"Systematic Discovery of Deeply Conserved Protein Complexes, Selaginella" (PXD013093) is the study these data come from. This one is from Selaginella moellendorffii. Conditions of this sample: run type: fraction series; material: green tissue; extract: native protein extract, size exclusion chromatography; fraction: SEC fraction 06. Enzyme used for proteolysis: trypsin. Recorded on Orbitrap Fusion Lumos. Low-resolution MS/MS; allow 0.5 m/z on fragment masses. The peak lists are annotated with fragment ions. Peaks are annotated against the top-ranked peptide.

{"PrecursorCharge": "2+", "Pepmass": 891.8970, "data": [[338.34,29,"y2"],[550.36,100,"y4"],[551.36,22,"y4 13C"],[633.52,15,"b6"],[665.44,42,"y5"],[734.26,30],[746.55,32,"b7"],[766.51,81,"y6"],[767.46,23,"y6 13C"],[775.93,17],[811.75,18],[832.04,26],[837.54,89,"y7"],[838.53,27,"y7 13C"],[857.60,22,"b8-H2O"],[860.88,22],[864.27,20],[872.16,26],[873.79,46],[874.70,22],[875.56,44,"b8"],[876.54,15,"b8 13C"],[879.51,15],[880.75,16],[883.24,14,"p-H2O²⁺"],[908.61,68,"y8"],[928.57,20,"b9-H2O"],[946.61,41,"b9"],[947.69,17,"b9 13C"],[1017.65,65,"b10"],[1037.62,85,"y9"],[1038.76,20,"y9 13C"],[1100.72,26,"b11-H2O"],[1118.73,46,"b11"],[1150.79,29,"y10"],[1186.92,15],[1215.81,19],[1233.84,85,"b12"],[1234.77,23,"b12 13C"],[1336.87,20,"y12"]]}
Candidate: GM[+15.9949]LEDALEAATDPDYR, probability 0.99
PTMs: oxidation on M2; Formula: C74H115N19O30S; Theoretical neutral mass: 1781.7778 Da; Precursor error: +0.9 ppm; Matched intensity: 79%; Bonds covered: 9 of 15; Stretches of unproven order: G1-E4, D5-A6, P13-D14, Y15-R16